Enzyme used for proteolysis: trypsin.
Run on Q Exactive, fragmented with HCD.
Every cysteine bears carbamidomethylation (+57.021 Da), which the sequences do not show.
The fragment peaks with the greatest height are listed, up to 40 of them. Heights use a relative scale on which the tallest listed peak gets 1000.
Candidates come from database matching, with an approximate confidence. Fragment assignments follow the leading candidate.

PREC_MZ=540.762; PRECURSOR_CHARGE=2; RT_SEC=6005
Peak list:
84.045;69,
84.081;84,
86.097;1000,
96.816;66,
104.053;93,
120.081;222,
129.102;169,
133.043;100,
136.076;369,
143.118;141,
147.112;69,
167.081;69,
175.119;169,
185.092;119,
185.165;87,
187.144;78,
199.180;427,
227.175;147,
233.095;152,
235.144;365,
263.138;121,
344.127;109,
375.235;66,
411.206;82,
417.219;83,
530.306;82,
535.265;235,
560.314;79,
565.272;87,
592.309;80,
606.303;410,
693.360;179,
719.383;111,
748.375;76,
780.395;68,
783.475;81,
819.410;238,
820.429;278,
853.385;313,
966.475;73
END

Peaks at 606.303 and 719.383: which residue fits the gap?
Taking the difference yields 113.080, in agreement with leucine or isoleucine (L/I), residue mass 113.084.

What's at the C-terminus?
R = arginine.

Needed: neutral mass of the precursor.
A neutral mass of 1079.509 Da follows from (m/z − 1.00728) × 2.

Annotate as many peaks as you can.
L/I immonium (86.097), y5 (606.303), y7 (820.429), y4 (535.265), y1 (175.119), a2 (233.095), y6 (719.383), b3-18 (344.127), C(cam) immonium (133.043), M immonium (104.053), internal MTLA (417.219), E-18 immonium (84.045), y3 (375.235)

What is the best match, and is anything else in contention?
* EMTLACSIR, very strong
Probably co-isolated: ILCTSAWTK, 2+, precursor 540.28. Ions: y1 (147.112), b2 (227.175), y5 (592.309), y6 (693.360), y7 (853.385), y8 (966.475)